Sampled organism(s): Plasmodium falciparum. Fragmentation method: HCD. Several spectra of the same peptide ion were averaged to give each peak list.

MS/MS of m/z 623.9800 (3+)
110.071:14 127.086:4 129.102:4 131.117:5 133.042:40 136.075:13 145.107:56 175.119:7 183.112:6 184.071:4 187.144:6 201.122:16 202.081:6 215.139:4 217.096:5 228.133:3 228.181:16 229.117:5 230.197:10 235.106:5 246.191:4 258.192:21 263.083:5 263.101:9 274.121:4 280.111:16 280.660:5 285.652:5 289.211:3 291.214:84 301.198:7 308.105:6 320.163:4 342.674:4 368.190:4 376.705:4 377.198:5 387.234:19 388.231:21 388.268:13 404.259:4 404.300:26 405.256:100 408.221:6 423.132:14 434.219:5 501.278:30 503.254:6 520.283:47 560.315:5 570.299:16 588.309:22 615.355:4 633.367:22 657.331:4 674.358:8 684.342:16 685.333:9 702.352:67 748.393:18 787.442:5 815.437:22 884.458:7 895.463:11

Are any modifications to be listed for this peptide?
Yes; an iTRAQ 4-plex tag on the N-terminus, carbamidomethylation on C7 and an iTRAQ 4-plex tag on K13.

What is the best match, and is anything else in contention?
(itraq4)-LENSNLC(cam)FDIDNK(itraq4)
Confidence in the match: 99%

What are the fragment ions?
133.042	imm C(cam)
145.107	intact tag
184.071	internal-NS-H2O
201.122	internal-DI-CO
202.081	internal-NS
228.133	internal-NL
229.117	internal-DI
230.197	a1
235.106	internal-FD-CO
258.192	b1
263.101	internal-FD
274.121	internal-LC(cam)
280.111	internal-C(cam)F-CO
291.214	y1
308.105	internal-C(cam)F
387.234	b2
388.231	y2-NH3
405.256	y2
423.132	internal-C(cam)FD
501.278	b3
503.254	y3-NH3
520.283	y3
560.315	a4
570.299	b4-H2O
588.309	b4
615.355	y4-H2O
633.367	y4
674.358	a5
684.342	b5-H2O
685.333	y10++
702.352	b5
748.393	y5
787.442	a6
815.437	b6
895.463	y6